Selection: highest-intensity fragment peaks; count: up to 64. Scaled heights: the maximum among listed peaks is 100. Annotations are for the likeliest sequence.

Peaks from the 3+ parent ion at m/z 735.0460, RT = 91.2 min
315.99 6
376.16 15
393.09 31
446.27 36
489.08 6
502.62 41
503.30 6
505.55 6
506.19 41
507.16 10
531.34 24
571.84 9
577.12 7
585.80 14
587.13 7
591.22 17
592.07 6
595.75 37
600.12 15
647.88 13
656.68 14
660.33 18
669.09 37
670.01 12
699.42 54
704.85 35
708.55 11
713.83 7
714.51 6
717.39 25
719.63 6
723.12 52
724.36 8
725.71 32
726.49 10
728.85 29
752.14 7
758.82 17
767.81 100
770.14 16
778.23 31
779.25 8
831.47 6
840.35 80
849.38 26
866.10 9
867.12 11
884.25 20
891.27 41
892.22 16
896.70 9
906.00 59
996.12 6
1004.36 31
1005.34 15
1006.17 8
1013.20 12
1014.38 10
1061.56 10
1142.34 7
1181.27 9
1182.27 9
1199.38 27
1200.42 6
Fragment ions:
393.09 y2+
506.19 y3+
669.09 y4+
770.14 y5+
884.25 y6+
1013.20 y7+
1142.34 y8+
571.84 y8++
1199.38 y9+
600.12 y9++
656.68 y10++
713.83 y11++
577.12 b3+
778.23 b5+
891.27 b6+
446.27 b6++
1004.36 b7+
1061.56 b8+
531.34 b8++
595.75 b9++
660.33 b10++
717.39 b11++
767.81 b12++
849.38 b13++
906.00 b14++
489.08 y3-NH3+
752.14 y5-H2O+
591.22 y9-H2O++
647.88 y10-H2O++
758.82 b12-H2O++
840.35 b13-H2O++
728.85 precursor-H2O+++
507.16 y3+ 13C
670.01 y4+ 13C
779.25 b5+ 13C
892.22 b6+ 13C
1005.34 b7+ 13C
1014.38 y7+ 13C
1200.42 y9+ 13C
Putative IDs:
* [TMT6plex]-ALYSNILGEENTYLW[Dioxidation]R (0.90)
Mods: a TMT 6/10/11-plex tag on the N-terminus and dioxidation on W15; Monoisotopic mass: 2202.1160 Da; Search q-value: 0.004; Species: Mus musculus; Precursor neutral mass: 2202.116 Da; Order taken from the database: A1-Y3, S4-N5, W15-R16

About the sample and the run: Source organism: Mus musculus. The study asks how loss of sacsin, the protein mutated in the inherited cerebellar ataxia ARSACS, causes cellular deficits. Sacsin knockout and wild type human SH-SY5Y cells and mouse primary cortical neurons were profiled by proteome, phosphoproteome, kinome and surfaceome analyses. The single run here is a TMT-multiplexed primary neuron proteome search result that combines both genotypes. The proteins underwent trypsin digestion. The technique used to fragment the peptides was CID. The fragment scans are low resolution (about ±0.5 m/z).